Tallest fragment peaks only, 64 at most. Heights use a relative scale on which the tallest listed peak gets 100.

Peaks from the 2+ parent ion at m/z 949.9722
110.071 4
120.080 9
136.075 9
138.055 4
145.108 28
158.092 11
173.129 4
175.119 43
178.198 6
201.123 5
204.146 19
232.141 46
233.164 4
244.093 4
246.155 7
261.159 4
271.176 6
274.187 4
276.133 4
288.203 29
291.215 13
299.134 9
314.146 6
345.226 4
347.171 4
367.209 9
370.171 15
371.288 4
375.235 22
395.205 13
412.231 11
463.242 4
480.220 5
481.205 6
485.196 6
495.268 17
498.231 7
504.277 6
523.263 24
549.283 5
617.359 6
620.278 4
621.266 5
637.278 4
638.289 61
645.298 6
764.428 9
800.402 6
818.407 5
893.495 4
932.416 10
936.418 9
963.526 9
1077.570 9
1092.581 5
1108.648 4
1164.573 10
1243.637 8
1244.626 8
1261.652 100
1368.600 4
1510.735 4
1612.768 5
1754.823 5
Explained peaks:
y1	175.119
y2	288.203
y3	375.235
y4	504.277
y5	617.359
y6	764.428
y8	963.526
y9	1077.570
y11	1261.652
b1	232.141
b2	395.205
b3	523.263
b4	638.289
b7	936.418
y1-NH3	158.092
y2-NH3	271.176
y11-H2O	1243.637
y11-NH3	1244.626
b4-H2O	620.278
b4-NH3	621.266
a1	204.146
a2	367.209
a3	495.268
internal SI-CO	173.129
internal SI	201.123
internal FL-CO	233.164
internal QD	244.093
internal FL	261.159
internal QF	276.133
internal PSN	299.134
internal NAQ	314.146
internal AQF	347.171
internal PSNA	370.171
internal PSNAQ	498.231
internal PSNAQF	645.298
imm. F	120.080
imm. Y	136.075
intact tag	145.108
Call: (+144.10)-SYQDPSNAQFLESIR
Assignment confidence: confident, 99%
Modified residues: an iTRAQ 4-plex tag on the N-terminus
Theoretical neutral mass: 1897.9292 Da
Precursor error: +0.3 ppm
Residues the ladder does not order: P5-S6, A8-Q9

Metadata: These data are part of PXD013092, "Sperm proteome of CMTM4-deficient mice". In terms of species, the sample is from Mus musculus. Sample conditions: material: sperm; itraq mix: Cmtm4 knockout and wild type. Enzyme: trypsin. Mass spectrometer used: Q Exactive.